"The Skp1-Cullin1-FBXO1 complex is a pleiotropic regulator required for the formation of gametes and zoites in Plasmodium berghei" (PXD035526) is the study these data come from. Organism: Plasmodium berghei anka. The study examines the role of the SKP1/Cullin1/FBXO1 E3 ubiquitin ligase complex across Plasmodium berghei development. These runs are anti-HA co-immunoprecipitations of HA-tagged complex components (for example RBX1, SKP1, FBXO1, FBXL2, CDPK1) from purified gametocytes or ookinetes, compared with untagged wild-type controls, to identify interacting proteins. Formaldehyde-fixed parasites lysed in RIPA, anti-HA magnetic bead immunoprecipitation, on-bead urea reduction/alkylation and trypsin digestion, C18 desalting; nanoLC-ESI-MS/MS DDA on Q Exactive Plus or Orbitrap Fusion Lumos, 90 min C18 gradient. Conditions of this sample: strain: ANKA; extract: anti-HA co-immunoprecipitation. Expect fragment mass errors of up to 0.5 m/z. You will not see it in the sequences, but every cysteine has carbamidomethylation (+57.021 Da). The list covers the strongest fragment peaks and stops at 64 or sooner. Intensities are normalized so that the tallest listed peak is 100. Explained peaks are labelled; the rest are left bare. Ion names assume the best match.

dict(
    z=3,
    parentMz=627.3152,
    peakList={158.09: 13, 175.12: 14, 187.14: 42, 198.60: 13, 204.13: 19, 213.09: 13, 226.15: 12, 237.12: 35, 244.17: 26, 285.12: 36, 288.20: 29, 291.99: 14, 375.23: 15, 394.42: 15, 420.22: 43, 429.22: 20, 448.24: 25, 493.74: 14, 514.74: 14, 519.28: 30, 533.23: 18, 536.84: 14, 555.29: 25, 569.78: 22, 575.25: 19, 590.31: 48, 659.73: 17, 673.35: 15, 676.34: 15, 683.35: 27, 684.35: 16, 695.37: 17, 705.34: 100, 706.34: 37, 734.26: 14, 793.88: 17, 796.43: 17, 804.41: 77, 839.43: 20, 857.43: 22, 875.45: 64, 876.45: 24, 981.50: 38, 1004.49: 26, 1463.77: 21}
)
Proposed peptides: no peptide assigned
Precursor neutral mass: 1878.924 Da